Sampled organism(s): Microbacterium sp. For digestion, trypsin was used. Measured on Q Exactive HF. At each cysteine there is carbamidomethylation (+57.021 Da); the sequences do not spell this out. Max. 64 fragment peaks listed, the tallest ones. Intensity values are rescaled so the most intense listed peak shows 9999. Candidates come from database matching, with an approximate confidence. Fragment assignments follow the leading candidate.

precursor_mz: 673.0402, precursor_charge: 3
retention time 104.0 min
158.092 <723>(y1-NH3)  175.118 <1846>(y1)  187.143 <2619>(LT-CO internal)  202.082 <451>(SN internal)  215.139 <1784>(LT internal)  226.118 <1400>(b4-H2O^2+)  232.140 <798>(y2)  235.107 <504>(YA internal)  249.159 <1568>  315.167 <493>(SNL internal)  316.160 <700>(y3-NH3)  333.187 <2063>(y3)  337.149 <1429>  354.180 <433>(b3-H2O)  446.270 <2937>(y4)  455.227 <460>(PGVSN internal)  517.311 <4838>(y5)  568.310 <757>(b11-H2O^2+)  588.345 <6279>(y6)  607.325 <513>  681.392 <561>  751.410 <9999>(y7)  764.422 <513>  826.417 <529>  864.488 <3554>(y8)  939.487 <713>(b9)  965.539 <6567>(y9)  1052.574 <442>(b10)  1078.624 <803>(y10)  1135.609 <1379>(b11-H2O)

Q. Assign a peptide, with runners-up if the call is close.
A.
- ENKPGVSNLLTIYAALTGR	firm, 99%

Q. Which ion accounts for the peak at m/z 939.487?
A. The ion b9 accounts for m/z 939.487: the first 9 residues (ENKPGVSNL), charge 1+.

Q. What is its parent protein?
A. Tryptophan--tRNA ligase (trpS, A0AAJ5VDB3, Microbacterium maritypicum), residues 238 to 256.